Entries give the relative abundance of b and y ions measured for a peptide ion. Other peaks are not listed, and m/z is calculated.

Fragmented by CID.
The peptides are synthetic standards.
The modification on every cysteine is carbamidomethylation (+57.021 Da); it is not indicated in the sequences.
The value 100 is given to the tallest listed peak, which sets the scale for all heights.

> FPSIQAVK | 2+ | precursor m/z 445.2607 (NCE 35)
Mz 147.113 Int 3 [y1],
Mz 245.128 Int 26 [b2],
Mz 246.181 Int 4 [y2],
Mz 317.218 Int 2 [y3],
Mz 323.200 Int 1 [y6²⁺],
Mz 332.160 Int 3 [b3],
Mz 371.727 Int 100 [y7²⁺],
Mz 558.361 Int 4 [y5],
Mz 573.303 Int 1 [b5],
Mz 644.340 Int 3 [b6],
Mz 645.393 Int 53 [y6],
Mz 742.446 Int 16 [y7],
Mz 743.409 Int 9 [b7]

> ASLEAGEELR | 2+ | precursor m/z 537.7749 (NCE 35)
Mz 159.076 Int 2 [b2],
Mz 175.119 Int 4 [y1],
Mz 272.160 Int 20 [b3],
Mz 288.203 Int 12 [y2],
Mz 302.158 Int 1 [y5²⁺],
Mz 337.677 Int 2 [y6²⁺],
Mz 401.203 Int 32 [b4],
Mz 402.198 Int 5 [y7²⁺],
Mz 417.246 Int 13 [y3],
Mz 458.740 Int 100 [y8²⁺],
Mz 472.240 Int 44 [b5],
Mz 502.256 Int 1 [y9²⁺],
Mz 529.262 Int 23 [b6],
Mz 546.288 Int 12 [y4],
Mz 603.310 Int 88 [y5],
Mz 658.304 Int 8 [b7],
Mz 674.347 Int 81 [y6],
Mz 787.347 Int 7 [b8],
Mz 803.389 Int 47 [y7],
Mz 900.431 Int 10 [b9],
Mz 916.473 Int 15 [y8]

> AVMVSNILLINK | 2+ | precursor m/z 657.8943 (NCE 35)
Mz 261.156 Int 46 [y2],
Mz 302.153 Int 17 [b3],
Mz 357.250 Int 6 [y6²⁺],
Mz 374.240 Int 46 [y3],
Mz 401.222 Int 20 [b4],
Mz 457.787 Int 5 [y8²⁺],
Mz 487.324 Int 100 [y4],
Mz 488.254 Int 27 [b5],
Mz 507.321 Int 1 [y9²⁺],
Mz 572.842 Int 76 [y10²⁺],
Mz 600.408 Int 44 [y5],
Mz 602.297 Int 7 [b6],
Mz 622.376 Int 7 [y11²⁺],
Mz 713.492 Int 8 [y6],
Mz 715.381 Int 29 [b7],
Mz 827.535 Int 22 [y7],
Mz 828.465 Int 66 [b8],
Mz 914.567 Int 66 [y8],
Mz 941.549 Int 54 [b9],
Mz 1013.635 Int 29 [y9],
Mz 1054.633 Int 83 [b10],
Mz 1144.676 Int 29 [y10],
Mz 1168.676 Int 17 [b11]

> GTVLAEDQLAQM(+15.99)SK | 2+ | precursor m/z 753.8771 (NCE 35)
Mz 234.145 Int 8 [y2],
Mz 258.145 Int 4 [b3],
Mz 371.229 Int 10 [b4],
Mz 381.180 Int 47 [y3],
Mz 442.266 Int 11 [b5],
Mz 509.239 Int 73 [y4],
Mz 568.766 Int 3 [y10²⁺],
Mz 571.309 Int 12 [b6],
Mz 580.276 Int 100 [y5],
Mz 625.308 Int 31 [y11²⁺],
Mz 674.842 Int 14 [y12²⁺],
Mz 686.336 Int 13 [b7],
Mz 693.360 Int 34 [y6],
Mz 725.366 Int 2 [y13²⁺],
Mz 814.394 Int 17 [b8],
Mz 821.419 Int 19 [y7],
Mz 927.478 Int 56 [b9],
Mz 936.445 Int 47 [y8],
Mz 998.515 Int 53 [b10],
Mz 1065.488 Int 56 [y9],
Mz 1126.574 Int 47 [b11],
Mz 1136.525 Int 53 [y10],
Mz 1249.609 Int 8 [y11],
Mz 1273.609 Int 29 [b12],
Mz 1360.641 Int 25 [b13]

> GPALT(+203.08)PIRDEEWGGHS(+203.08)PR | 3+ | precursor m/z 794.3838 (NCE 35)
Mz 272.172 Int 3 [y2],
Mz 339.203 Int 6 [b4],
Mz 407.196 Int 7 [y6²⁺],
Mz 500.236 Int 21 [y7²⁺],
Mz 505.287 Int 22 [b8²⁺],
Mz 562.283 Int 16 [y3],
Mz 564.757 Int 10 [y8²⁺],
Mz 627.322 Int 2 [b10²⁺],
Mz 629.278 Int 8 [y9²⁺],
Mz 643.330 Int 1 [b5],
Mz 686.792 Int 10 [y10²⁺],
Mz 699.342 Int 7 [y4],
Mz 756.363 Int 7 [y5],
Mz 764.842 Int 10 [y11²⁺],
Mz 784.883 Int 45 [b12²⁺],
Mz 813.385 Int 20 [y6],
Mz 841.905 Int 3 [b14²⁺],
Mz 853.467 Int 4 [b7],
Mz 869.911 Int 100 [y13²⁺],
Mz 910.434 Int 32 [b15²⁺],
Mz 999.464 Int 12 [y7],
Mz 1009.568 Int 2 [b8],
Mz 1021.974 Int 37 [y14²⁺],
Mz 1055.490 Int 10 [b16²⁺],
Mz 1078.516 Int 18 [y15²⁺],
Mz 1114.035 Int 22 [y16²⁺],
Mz 1124.595 Int 7 [b9],
Mz 1128.507 Int 4 [y8],
Mz 1162.561 Int 6 [y17²⁺],
Mz 1253.637 Int 4 [b10],
Mz 1257.549 Int 3 [y9],
Mz 1382.680 Int 13 [b11],
Mz 1568.759 Int 2 [b12]

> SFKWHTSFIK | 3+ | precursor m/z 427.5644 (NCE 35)
Mz 147.113 Int 21 [y1],
Mz 235.108 Int 36 [b2],
Mz 298.176 Int 14 [y5²⁺],
Mz 343.674 Int 57 [b5²⁺],
Mz 363.203 Int 7 [b3],
Mz 366.706 Int 7 [y6²⁺],
Mz 394.198 Int 36 [b6²⁺],
Mz 407.265 Int 36 [y3],
Mz 459.745 Int 21 [y7²⁺],
Mz 494.297 Int 36 [y4],
Mz 511.248 Int 21 [b8²⁺],
Mz 523.793 Int 100 [y8²⁺],
Mz 549.282 Int 7 [b4],
Mz 567.790 Int 86 [b9²⁺],
Mz 595.345 Int 50 [y5],
Mz 597.327 Int 29 [y9²⁺],
Mz 732.404 Int 7 [y6],
Mz 918.483 Int 7 [y7]

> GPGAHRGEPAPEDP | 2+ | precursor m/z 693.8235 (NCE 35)
Mz 457.193 Int 10 [y4],
Mz 465.731 Int 2 [b10²⁺],
Mz 514.257 Int 1 [b11²⁺],
Mz 576.300 Int 2 [b6],
Mz 578.778 Int 8 [b12²⁺],
Mz 616.786 Int 1 [y12²⁺],
Mz 625.283 Int 6 [y6],
Mz 636.292 Int 100 [b13²⁺],
Mz 665.313 Int 2 [y13²⁺],
Mz 762.364 Int 11 [b8],
Mz 930.454 Int 17 [b10]

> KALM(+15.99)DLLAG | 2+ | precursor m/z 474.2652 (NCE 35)
Mz 147.076 Int 7 [y2],
Mz 200.139 Int 3 [b2],
Mz 260.160 Int 2 [y3],
Mz 313.223 Int 3 [b3],
Mz 401.231 Int 12 [b7²⁺],
Mz 436.749 Int 100 [b8²⁺],
Mz 460.259 Int 2 [b4],
Mz 688.370 Int 7 [b6],
Mz 801.454 Int 52 [b7]

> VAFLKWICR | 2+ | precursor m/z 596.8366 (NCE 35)
Mz 171.113 Int 1 [b2],
Mz 175.119 Int 2 [y1],
Mz 318.181 Int 33 [b3],
Mz 335.150 Int 8 [y2],
Mz 373.223 Int 2 [b6²⁺],
Mz 381.708 Int 8 [y5²⁺],
Mz 431.265 Int 14 [b4],
Mz 438.250 Int 9 [y6²⁺],
Mz 448.234 Int 19 [y3],
Mz 509.781 Int 1 [b8²⁺],
Mz 511.784 Int 71 [y7²⁺],
Mz 547.302 Int 29 [y8²⁺],
Mz 559.360 Int 5 [b5],
Mz 634.313 Int 100 [y4],
Mz 745.440 Int 11 [b6],
Mz 762.408 Int 61 [y5],
Mz 858.524 Int 6 [b7],
Mz 875.492 Int 22 [y6],
Mz 1018.554 Int 4 [b8],
Mz 1022.560 Int 9 [y7]

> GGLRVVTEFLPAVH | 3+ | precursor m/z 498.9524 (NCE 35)
Mz 212.121 Int 7 [y4²⁺],
Mz 268.663 Int 3 [y5²⁺],
Mz 291.690 Int 2 [b6²⁺],
Mz 326.182 Int 1 [y3],
Mz 342.197 Int 10 [y6²⁺],
Mz 384.235 Int 2 [b4],
Mz 406.719 Int 13 [y7²⁺],
Mz 423.235 Int 100 [y4],
Mz 457.243 Int 8 [y8²⁺],
Mz 480.269 Int 54 [b9²⁺],
Mz 483.304 Int 2 [b5],
Mz 536.319 Int 86 [y5],
Mz 582.372 Int 6 [b6],
Mz 585.338 Int 1 [b11²⁺],
Mz 634.362 Int 1 [y11²⁺],
Mz 670.390 Int 1 [b13²⁺],
Mz 683.388 Int 17 [y6],
Mz 719.414 Int 2 [y13²⁺],
Mz 812.462 Int 11 [b8],
Mz 913.478 Int 1 [y8],
Mz 959.531 Int 11 [b9],
Mz 1072.615 Int 2 [b10]

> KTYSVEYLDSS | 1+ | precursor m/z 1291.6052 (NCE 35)
Mz 579.314 Int 9 [b5],
Mz 584.256 Int 1 [y5],
Mz 708.356 Int 16 [b6],
Mz 871.420 Int 26 [b7],
Mz 984.504 Int 59 [b8],
Mz 1062.463 Int 2 [y9],
Mz 1099.531 Int 100 [b9],
Mz 1163.510 Int 2 [y10],
Mz 1186.563 Int 45 [b10]

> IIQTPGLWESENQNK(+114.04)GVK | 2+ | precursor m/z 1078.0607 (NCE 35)
Mz 303.203 Int 2 [y3],
Mz 355.234 Int 6 [b3],
Mz 456.282 Int 12 [b4],
Mz 545.341 Int 7 [y4],
Mz 610.356 Int 2 [b6],
Mz 623.805 Int 1 [y10²⁺],
Mz 659.383 Int 9 [y5],
Mz 716.844 Int 2 [y11²⁺],
Mz 723.440 Int 8 [b7],
Mz 773.386 Int 2 [y12²⁺],
Mz 787.442 Int 4 [y6],
Mz 801.897 Int 5 [y13²⁺],
Mz 850.424 Int 85 [y14²⁺],
Mz 901.485 Int 100 [y7],
Mz 909.519 Int 10 [b8],
Mz 955.474 Int 10 [b16²⁺],
Mz 964.977 Int 23 [y16²⁺],
Mz 1005.008 Int 10 [b17²⁺],
Mz 1021.519 Int 24 [y17²⁺],
Mz 1030.528 Int 10 [y8],
Mz 1038.562 Int 21 [b9],
Mz 1117.560 Int 35 [y9],
Mz 1125.594 Int 3 [b10],
Mz 1246.602 Int 30 [y10],
Mz 1254.636 Int 3 [b11],
Mz 1368.679 Int 3 [b12],
Mz 1432.682 Int 42 [y11],
Mz 1496.738 Int 3 [b13],
Mz 1545.766 Int 5 [y12],
Mz 1602.787 Int 6 [y13],
Mz 1610.781 Int 2 [b14],
Mz 1699.840 Int 54 [y14],
Mz 1800.887 Int 8 [y15],
Mz 1852.919 Int 5 [b15],
Mz 1928.946 Int 2 [y16]

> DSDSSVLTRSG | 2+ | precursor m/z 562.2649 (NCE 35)
Mz 163.071 Int 9 [y2],
Mz 203.066 Int 5 [b2],
Mz 318.093 Int 5 [b3],
Mz 319.172 Int 47 [y3],
Mz 405.125 Int 13 [b4],
Mz 420.220 Int 63 [y4],
Mz 461.235 Int 3 [y9²⁺],
Mz 481.233 Int 73 [b9²⁺],
Mz 492.157 Int 10 [b5],
Mz 504.751 Int 14 [y10²⁺],
Mz 524.749 Int 97 [b10²⁺],
Mz 533.304 Int 97 [y5],
Mz 591.226 Int 30 [b6],
Mz 632.373 Int 27 [y6],
Mz 704.310 Int 41 [b7],
Mz 719.405 Int 21 [y7],
Mz 805.357 Int 32 [b8],
Mz 806.437 Int 22 [y8],
Mz 921.464 Int 10 [y9],
Mz 961.458 Int 100 [b9]

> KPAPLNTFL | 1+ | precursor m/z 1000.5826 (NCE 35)
Mz 297.192 Int 3 [b3],
Mz 380.218 Int 2 [y3],
Mz 494.261 Int 3 [y4],
Mz 507.329 Int 9 [b5],
Mz 621.372 Int 11 [b6],
Mz 704.398 Int 100 [y6],
Mz 722.420 Int 27 [b7],
Mz 775.435 Int 45 [y7],
Mz 869.488 Int 67 [b8],
Mz 872.488 Int 35 [y8]